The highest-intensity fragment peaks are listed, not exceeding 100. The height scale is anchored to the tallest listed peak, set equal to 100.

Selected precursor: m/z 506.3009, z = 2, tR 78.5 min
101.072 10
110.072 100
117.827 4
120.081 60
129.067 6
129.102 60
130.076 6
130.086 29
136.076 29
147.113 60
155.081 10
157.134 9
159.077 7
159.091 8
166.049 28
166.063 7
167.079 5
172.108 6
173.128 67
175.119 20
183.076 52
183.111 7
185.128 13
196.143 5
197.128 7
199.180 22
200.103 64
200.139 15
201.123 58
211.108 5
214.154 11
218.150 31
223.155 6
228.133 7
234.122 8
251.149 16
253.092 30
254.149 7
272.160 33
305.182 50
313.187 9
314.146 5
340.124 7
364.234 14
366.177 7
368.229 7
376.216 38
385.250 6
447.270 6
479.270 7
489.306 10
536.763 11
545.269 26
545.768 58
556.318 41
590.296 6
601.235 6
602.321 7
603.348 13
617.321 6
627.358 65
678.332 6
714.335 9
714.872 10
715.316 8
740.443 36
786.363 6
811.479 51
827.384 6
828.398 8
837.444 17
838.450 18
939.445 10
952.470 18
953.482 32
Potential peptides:
#1 SLALAGNPLR [firm, 99%]
Modified residues: none
Elemental formula: C44H78N14O13
Precursor error: -0.0 ppm
Share of listed intensity explained: 21%
Cleavages seen: 4 of 9
Organism: Mus musculus
Residues the ladder does not order: S1-L2, L4-A5, G6-L9
Fragment assignments: 173.128 = a2, 175.119 = y1, 183.111 = b2-H2O, 201.123 = b2, 254.149 = b3-H2O, 272.160 = b3, 368.229 = y3-NH3, 556.318 = y5, 740.443 = y7, 811.479 = y8
Probably co-isolated: AQIIHDSFNLASAK/3 at m/z 505.60, with 147.113 = y1, 200.103 = b2, 218.150 = y2, 305.182 = y3, 313.187 = b3, 376.216 = y4, 489.306 = y5, 603.348 = y6, 837.444 = y8, 952.470 = y9

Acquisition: The sample comes from Mus musculus. Recorded for this sample: genotype: wild type; material: heart; extract: integral membrane fraction (carbonate-extracted); time: adult. The proteins had been digested by trypsin.